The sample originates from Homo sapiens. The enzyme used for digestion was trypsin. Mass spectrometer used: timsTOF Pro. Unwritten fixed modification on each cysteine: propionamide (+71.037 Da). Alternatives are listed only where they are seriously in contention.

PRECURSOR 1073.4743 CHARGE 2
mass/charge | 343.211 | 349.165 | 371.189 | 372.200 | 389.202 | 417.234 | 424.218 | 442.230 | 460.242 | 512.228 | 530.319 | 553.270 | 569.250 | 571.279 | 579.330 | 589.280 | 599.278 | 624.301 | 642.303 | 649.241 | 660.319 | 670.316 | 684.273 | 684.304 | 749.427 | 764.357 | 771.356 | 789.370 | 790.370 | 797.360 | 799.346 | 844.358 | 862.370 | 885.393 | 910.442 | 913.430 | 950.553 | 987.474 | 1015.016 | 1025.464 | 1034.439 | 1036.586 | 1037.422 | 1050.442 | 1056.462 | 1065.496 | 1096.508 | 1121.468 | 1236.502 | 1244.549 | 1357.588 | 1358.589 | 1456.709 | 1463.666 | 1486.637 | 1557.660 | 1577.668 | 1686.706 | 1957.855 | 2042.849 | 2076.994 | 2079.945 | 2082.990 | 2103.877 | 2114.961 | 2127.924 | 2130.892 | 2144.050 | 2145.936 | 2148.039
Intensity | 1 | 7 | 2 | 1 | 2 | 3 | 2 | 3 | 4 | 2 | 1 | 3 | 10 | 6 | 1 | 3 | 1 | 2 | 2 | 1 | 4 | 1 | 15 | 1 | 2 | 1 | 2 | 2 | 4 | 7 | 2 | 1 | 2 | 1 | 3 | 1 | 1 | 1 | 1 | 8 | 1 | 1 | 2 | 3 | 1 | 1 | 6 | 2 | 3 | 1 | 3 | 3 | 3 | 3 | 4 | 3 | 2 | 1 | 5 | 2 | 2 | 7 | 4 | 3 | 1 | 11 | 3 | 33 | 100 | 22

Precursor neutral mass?
With 1.00728 as the proton mass, (m/z − 1.00728) × 2 = 2144.934 Da.

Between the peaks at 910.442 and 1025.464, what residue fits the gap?
They sit 115.022 apart, and that matches aspartate (D) (residue mass 115.027).

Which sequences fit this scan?
TSSLAEAENM(ox)ADLIDGYCR (prob. 99%)

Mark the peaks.
- 349.165: y2
- 371.189: b4-H2O
- 389.202: b4
- 442.230: b5-H2O
- 460.242: b5
- 512.228: y3
- 569.250: y4
- 571.279: b6-H2O
- 589.280: b6
- 642.303: b7-H2O
- 660.319: b7
- 684.273: y5
- 771.356: b8-H2O
- 789.370: b8
- 797.360: y6
- 885.393: b9-H2O
- 910.442: y7
- 1025.464: y8
- 1050.442: b10
- 1096.508: y9
- 1121.468: b11
- 1236.502: b12
- 1357.588: y11
- 1358.589: y11 13C
- 1486.637: y12
- 1557.660: y13
- 1686.706: y14
- 1957.855: y17
- 2145.936: parent

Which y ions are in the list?
y2, y3, y4, y5, y6, y7, y8, y9, y11, y12, y13, y14 and y17.

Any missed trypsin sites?
No missed sites.

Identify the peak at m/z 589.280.
Ion: b6. m/z: 589.280. Corresponds to the first 6 residues (TSSLAE), charge 1+.

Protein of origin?
Protein-tyrosine kinase 2-beta (PTK2B, Q14289), residues 335 to 353.